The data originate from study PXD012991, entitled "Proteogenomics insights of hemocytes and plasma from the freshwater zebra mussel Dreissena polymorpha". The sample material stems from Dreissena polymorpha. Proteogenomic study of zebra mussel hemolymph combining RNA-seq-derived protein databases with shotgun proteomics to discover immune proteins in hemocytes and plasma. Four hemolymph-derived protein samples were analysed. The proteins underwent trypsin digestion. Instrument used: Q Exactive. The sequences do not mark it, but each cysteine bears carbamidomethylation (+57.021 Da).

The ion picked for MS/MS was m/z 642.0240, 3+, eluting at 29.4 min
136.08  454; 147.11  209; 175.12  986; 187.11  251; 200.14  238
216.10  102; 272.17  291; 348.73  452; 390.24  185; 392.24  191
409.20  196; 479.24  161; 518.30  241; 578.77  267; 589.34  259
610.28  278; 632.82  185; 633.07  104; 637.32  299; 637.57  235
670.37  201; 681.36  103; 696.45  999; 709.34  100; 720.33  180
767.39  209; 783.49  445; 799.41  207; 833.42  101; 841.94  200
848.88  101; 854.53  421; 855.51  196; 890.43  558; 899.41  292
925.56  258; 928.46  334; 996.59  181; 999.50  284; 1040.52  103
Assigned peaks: 175.12 y1; 200.14 AK internal; 272.17 y2; 348.73 y6²⁺; 392.24 y7²⁺; 670.37 b6; 696.45 y6; 783.49 y7; 799.41 b7; 833.42 y16-NH3²⁺; 841.94 y16²⁺; 925.56 y9; 928.46 b8; 996.59 y10; 999.50 b9
Suggested sequence: KLDEIAEEAAASPAKKPR - secure
Modifications: none
Formula: C83H142N24O28
Calculated monoisotopic mass: 1923.0425 Da
Explained intensity: 49%
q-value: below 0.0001
Protein: Uncharacterized protein (DPMN_130614, A0A9D4HBB2)
Residues: 60-77
Protein's organism: Dreissena polymorpha
Observed mass: 1923.050 Da
Residues the ladder does not order: K1-L2, D3-A6, P13-K16